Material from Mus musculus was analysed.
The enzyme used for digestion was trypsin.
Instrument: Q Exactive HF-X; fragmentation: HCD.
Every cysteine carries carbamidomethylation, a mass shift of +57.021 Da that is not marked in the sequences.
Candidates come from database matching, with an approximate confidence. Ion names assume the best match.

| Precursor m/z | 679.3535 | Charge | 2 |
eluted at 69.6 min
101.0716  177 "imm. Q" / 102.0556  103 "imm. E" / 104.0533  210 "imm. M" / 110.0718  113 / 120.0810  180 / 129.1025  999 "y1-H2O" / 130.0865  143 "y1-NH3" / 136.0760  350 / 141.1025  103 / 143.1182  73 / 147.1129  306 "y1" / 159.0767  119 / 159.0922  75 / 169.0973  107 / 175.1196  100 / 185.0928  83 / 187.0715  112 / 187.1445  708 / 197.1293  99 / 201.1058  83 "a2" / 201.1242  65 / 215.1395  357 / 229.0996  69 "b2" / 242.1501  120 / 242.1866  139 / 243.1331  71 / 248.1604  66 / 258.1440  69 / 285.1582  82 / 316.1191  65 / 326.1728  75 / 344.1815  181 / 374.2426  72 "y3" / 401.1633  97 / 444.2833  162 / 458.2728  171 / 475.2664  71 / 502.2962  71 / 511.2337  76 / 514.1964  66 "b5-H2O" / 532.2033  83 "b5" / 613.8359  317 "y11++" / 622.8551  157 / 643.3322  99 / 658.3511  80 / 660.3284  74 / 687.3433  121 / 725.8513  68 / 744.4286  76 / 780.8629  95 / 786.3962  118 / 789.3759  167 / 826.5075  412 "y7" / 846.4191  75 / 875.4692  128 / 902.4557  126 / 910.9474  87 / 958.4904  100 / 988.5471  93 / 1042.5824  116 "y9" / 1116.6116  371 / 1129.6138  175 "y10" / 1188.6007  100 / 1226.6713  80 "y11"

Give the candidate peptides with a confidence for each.
MPSSEPELIQVK (near certain, 99%)